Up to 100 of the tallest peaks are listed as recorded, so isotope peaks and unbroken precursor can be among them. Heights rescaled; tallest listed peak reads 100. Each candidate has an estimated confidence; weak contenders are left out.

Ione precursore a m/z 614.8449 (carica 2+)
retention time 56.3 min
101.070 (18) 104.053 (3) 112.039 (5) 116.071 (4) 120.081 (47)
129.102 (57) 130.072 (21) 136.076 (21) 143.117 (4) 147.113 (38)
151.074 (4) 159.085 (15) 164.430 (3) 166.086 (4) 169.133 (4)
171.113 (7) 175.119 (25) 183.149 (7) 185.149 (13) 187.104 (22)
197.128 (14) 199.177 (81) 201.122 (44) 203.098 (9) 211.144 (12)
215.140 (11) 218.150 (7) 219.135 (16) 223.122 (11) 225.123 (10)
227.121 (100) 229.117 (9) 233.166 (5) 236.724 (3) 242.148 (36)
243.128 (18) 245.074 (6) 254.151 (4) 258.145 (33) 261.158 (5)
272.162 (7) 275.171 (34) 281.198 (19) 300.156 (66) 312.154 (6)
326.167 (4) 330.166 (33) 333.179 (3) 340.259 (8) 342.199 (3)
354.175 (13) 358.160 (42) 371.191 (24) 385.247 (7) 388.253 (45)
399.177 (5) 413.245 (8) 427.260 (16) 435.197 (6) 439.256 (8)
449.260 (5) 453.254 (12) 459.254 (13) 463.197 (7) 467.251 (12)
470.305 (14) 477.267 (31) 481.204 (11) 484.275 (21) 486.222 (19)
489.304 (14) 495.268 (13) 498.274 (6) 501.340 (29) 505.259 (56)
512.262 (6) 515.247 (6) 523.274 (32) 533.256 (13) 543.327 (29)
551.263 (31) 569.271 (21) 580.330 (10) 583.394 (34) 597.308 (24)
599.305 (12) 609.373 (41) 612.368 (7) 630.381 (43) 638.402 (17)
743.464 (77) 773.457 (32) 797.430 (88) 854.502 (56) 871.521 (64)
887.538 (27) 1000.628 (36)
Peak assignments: 147.113 y1, 275.171 y2, 388.253 y3, 501.340 y4, 630.381 y5, 743.464 y6, 871.521 y7, 245.074 b2, 358.160 b3, 486.222 b4, 599.305 b5, 129.102 y1-18, 258.145 y2-17, 612.368 y5-18, 854.502 y7-17, 427.260 y7-18^2, 330.166 a3, 371.191 int QLE, 484.275 int IQLE, 101.070 imm(Q)
Likeliest peptide: [Acetyl]-SDIQLEILQK (confident, 99%)
Error: +3.4 ppm; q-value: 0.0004; Neutral mass: 1227.675 Da; Order not fixed by the main ion series: S1-D2

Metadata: The proteins underwent trypsin digestion.